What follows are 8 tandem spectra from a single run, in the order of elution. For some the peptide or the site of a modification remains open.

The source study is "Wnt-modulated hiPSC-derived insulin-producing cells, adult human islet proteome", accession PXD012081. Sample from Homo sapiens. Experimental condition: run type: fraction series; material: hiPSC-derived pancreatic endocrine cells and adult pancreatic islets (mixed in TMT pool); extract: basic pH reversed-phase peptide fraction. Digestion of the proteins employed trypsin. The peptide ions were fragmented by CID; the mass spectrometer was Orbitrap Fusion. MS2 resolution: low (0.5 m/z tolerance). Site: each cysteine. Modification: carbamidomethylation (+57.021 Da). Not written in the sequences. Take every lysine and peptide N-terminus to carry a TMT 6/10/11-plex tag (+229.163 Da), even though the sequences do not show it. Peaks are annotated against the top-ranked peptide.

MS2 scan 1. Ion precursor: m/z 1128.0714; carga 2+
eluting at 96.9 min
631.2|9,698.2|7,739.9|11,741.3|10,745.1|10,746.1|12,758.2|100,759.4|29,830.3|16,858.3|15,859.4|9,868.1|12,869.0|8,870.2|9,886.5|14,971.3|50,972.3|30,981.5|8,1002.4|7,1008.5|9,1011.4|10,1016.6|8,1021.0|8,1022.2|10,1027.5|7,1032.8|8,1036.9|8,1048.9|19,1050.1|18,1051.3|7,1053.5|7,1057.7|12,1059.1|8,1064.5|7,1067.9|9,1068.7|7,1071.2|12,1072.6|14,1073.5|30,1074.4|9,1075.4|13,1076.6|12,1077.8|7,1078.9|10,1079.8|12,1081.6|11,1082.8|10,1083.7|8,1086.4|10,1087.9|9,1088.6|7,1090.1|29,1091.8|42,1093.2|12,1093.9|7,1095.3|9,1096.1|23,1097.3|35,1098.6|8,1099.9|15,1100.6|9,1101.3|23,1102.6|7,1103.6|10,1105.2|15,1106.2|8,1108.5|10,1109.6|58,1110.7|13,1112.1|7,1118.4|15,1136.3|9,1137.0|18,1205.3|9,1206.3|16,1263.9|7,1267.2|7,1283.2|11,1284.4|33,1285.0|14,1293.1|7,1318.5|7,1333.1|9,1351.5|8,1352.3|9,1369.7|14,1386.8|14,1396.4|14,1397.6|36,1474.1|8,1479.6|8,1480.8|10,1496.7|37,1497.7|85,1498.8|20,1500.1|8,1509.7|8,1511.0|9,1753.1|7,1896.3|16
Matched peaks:
b4	631.2
y7-NH3	741.3
y7	758.2
y7 isotope	759.4
a6	830.3
b6	858.3
b6 isotope	859.4
y8	886.5
b7	971.3
b7 isotope	972.3
b8-H2O	1100.6
b8-NH3	1101.3
y10	1136.3
b9	1205.3
b10-NH3	1351.5
y12	1396.4
b11-NH3	1479.6
b11	1496.7
y13	1509.7
Proposed sequence: EGSQNLLFSYQPPQSSSR as its M+1 isotope
Certainty: 98%
Could also be: none close
PTMs: only the fixed ones

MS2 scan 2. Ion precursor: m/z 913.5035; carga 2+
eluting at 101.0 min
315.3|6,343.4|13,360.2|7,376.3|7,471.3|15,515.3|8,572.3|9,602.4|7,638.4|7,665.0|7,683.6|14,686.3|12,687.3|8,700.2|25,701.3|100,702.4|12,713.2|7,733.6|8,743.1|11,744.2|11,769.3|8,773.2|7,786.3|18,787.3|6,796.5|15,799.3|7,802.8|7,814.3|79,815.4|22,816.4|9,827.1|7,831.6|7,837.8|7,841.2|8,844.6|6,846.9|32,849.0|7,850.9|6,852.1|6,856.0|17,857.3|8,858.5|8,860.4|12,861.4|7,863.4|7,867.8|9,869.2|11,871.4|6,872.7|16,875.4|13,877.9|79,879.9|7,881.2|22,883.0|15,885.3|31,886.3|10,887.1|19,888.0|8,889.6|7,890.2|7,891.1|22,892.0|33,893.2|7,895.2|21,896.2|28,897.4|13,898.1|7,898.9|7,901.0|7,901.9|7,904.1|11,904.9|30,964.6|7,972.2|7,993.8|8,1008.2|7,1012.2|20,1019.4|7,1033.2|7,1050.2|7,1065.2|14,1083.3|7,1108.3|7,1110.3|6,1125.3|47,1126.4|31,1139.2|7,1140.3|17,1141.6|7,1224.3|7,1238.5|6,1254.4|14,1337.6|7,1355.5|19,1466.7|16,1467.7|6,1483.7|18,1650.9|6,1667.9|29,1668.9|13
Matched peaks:
a1	315.3
y3	360.2
b2	471.3
b3	572.3
y5	602.4
b4	686.3
y6	701.3
y6 isotope	702.4
b5	743.1
a6	786.3
y7-NH3	799.3
b6	814.3
b6 isotope	815.4
b7-H2O or y8-H2O	895.2
y9	1012.2
y10	1083.3
b9	1125.3
b9 isotope	1126.4
y11	1140.3
y12	1254.4
y13	1355.5
b12	1466.7
b12 isotope	1467.7
y14	1483.7
Proposed sequence: LQTNGAVPDVLQ[Deamidated]QGR
Certainty: 90%
Could also be: LQTNGAVPDVLQQ[Deamidated]GR - 10%
PTMs: deamidation on Q12

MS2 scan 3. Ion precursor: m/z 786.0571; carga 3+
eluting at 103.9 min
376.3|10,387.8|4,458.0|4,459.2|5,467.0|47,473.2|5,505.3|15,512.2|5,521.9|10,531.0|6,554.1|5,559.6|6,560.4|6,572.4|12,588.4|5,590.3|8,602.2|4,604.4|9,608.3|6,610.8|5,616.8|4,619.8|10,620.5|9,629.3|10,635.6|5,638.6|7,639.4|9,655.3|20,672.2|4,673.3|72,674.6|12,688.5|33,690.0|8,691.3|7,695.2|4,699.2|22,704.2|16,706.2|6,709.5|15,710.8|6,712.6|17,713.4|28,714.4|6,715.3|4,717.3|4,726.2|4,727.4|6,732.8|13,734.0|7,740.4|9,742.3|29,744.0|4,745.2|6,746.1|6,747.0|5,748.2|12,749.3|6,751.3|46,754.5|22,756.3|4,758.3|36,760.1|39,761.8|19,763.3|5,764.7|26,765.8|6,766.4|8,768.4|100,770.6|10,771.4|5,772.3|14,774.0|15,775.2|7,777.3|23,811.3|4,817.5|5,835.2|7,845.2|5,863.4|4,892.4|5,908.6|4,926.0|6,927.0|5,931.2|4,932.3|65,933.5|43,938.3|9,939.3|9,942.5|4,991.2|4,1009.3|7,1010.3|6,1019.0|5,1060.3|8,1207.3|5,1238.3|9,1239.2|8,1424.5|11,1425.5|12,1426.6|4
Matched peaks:
y1	376.3
y6++	467.0
y2	505.3
b4-H2O	590.3
b4	608.3
y9++	616.8
b11++	619.8
y10++	674.6
b5	709.5
b12++	712.6
y4	748.2
y4 isotope	749.3
b13++	761.8
y12++	774.0
y5-H2O	817.5
y6	932.3
y6 isotope	933.5
y16++	939.3
b12	1424.5
b12 isotope	1425.5
Proposed sequence: SYGATTQAN[Deamidated]GGWPSGWEK
Certainty: 90%
Could also be: none close
PTMs: deamidation on N9

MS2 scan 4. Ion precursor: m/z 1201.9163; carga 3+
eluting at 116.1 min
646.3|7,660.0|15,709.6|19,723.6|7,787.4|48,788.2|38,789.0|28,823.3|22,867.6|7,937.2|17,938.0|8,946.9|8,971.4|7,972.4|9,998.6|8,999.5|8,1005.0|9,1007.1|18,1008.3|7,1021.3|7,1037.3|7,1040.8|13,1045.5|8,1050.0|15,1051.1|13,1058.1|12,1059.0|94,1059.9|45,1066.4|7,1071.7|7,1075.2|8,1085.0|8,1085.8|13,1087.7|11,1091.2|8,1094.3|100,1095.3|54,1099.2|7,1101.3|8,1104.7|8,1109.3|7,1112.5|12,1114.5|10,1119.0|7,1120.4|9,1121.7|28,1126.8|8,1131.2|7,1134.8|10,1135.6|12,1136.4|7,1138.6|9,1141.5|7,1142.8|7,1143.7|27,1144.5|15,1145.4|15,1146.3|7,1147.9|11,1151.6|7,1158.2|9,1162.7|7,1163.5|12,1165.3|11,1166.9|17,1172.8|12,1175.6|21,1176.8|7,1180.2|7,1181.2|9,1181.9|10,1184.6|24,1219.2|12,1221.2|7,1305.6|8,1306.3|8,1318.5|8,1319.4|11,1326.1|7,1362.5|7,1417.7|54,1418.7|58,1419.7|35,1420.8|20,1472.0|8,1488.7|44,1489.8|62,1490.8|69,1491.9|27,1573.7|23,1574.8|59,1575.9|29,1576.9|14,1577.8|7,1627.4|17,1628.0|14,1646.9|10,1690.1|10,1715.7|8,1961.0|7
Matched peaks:
b12++	660.0
y16++	787.4
b20-H2O++	1007.1
y22++	1059.0
y23++	1094.3
b23-H2O++	1112.5
b23++	1121.7
y24++	1143.7
y10	1151.6
y12	1305.6
b12	1318.5
y13	1362.5
b13	1417.7
b13 isotope	1418.7
b14	1488.7
y16	1573.7
b35++	1715.7
Proposed sequence: SPSGSTSSGLEVVAPEGTSAPGGGPGTLDDSATICR
Certainty: 90%
Could also be: none close
PTMs: only the fixed ones

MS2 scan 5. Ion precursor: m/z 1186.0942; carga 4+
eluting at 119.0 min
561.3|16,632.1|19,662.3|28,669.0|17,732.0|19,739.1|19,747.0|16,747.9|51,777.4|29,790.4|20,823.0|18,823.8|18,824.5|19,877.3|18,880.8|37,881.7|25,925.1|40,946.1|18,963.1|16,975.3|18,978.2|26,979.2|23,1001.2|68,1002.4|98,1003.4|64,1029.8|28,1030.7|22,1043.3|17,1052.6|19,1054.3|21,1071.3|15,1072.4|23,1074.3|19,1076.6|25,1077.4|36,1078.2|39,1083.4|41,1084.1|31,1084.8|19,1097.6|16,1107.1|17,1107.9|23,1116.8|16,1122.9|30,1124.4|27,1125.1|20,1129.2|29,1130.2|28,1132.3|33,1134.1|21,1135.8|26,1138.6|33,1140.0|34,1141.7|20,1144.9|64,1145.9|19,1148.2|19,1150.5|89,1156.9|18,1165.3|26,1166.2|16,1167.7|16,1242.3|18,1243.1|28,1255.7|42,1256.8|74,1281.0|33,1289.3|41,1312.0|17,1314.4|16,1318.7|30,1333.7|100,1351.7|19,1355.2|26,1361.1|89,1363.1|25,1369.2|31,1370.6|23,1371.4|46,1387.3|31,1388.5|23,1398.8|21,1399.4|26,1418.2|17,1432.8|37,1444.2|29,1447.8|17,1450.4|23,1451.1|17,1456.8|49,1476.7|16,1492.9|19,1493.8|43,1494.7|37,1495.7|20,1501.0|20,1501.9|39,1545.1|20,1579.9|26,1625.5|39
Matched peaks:
b3	561.3
y4	662.3
y5	790.4
b20+++	925.1
b22+++	1001.2
b12++	1002.4
y18++	1071.3
b24+++	1083.4
b26+++	1144.9
b15++	1165.3
y24++	1369.2
y12-NH3	1476.7
y12	1493.8
y12 isotope	1494.7
b22++	1501.0
Proposed sequence: SEDSKKPADDQDPIDALSGDLDSCPSTTETSQNTAK as its M+1 isotope
Certainty: 90%
Could also be: none close
PTMs: only the fixed ones

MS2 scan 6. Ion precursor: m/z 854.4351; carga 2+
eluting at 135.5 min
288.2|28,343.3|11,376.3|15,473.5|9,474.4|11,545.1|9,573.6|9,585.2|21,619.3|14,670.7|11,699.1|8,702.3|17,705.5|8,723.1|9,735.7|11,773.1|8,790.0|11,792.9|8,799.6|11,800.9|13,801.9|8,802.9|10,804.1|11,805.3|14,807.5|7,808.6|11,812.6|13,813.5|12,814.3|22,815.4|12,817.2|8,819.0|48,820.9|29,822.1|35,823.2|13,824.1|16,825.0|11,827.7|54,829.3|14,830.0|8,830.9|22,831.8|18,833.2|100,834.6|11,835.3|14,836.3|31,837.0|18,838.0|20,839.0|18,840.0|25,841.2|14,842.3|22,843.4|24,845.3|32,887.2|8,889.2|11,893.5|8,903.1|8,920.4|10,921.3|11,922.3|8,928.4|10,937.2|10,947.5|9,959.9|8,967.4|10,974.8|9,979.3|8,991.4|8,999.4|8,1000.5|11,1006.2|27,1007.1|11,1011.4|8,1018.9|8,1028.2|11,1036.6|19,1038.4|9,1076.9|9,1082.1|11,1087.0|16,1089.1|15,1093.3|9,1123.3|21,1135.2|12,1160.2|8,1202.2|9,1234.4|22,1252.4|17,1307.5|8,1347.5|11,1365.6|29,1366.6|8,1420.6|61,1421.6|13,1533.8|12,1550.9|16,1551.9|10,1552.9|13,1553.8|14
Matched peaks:
y2	288.2
y6	702.3
b5-NH3	773.1
y7	817.2
prec-H2O++	845.3
b7	1006.2
b7 isotope	1007.1
y11 or b9	1234.4
y12	1347.5
b11	1420.6
b11 isotope	1421.6
Proposed sequence: MLGQMTDQ[Deamidated]VADLR
Certainty: 70%
Could also be: none close

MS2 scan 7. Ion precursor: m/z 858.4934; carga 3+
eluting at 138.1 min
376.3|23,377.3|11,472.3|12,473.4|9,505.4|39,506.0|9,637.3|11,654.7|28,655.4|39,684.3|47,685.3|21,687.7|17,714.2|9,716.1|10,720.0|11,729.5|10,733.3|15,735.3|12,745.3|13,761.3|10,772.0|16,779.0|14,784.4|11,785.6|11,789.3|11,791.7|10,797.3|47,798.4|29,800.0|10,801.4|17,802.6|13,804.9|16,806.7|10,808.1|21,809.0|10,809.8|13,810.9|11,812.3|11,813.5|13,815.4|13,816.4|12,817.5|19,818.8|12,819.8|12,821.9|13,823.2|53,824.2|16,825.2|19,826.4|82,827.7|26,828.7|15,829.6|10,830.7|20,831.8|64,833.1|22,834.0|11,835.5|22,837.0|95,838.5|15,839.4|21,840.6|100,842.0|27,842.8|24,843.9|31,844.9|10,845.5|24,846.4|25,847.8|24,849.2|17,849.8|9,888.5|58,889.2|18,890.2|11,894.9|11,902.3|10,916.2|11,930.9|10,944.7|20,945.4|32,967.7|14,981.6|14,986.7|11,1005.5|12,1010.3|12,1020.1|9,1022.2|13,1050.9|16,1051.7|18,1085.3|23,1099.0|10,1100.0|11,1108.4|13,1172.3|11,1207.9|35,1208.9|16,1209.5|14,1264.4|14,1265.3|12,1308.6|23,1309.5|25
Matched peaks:
y1	376.3
b2	472.3
y4++	505.4
b4	684.3
b4 isotope	685.3
y2	733.3
b5	797.3
b5 isotope	798.4
y3	846.4
y11++	888.5
y12++	945.4
y14++	1050.9
b15++ or y15-H2O++	1099.0
b9	1264.4
b9 isotope	1265.3
y7	1308.6
Proposed sequence: QNPDIPQLEPSDYLKK as its M+1 isotope
Certainty: 99%
Could also be: none close
PTMs: only the fixed ones

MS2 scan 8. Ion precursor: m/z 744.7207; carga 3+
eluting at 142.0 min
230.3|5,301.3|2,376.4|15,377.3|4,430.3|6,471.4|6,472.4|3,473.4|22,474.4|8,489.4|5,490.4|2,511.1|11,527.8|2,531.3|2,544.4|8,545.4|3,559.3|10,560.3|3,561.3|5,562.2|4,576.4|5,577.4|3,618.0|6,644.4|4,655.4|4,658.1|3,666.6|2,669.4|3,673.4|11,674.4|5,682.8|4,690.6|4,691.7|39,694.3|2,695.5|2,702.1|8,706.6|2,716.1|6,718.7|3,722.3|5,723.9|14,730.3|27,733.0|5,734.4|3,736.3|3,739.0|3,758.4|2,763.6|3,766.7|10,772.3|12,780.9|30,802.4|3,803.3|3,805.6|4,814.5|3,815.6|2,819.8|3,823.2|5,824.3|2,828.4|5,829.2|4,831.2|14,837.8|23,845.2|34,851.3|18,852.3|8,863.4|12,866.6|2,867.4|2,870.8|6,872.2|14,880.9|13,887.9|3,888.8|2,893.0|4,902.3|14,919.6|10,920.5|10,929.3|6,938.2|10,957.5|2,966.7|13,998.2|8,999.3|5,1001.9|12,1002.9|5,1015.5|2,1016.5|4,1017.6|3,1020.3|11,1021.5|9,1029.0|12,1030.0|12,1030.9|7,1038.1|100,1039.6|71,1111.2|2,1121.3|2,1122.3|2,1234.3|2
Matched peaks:
b1	301.3
y1	376.4
y1 isotope	377.3
b2	430.3
y2	473.4
y2 isotope	474.4
y7++	511.1
a3	531.3
y3	544.4
y3 isotope	545.4
b3	559.3
b3 isotope	560.3
y8++	561.3
y9++	618.0
y4	673.4
y4 isotope	674.4
y10++	691.7
b4	722.3
y12++	837.8
b12++	845.2
b5	851.3
b5 isotope	852.3
b13++	880.9
y13++	902.3
y14++	966.7
y7	1020.3
Proposed sequence: AEEYEFLTPVEEAPK + a sodium ion in place of a proton (+21.982 Da) (site open)
Certainty: 90%
Could also be: none close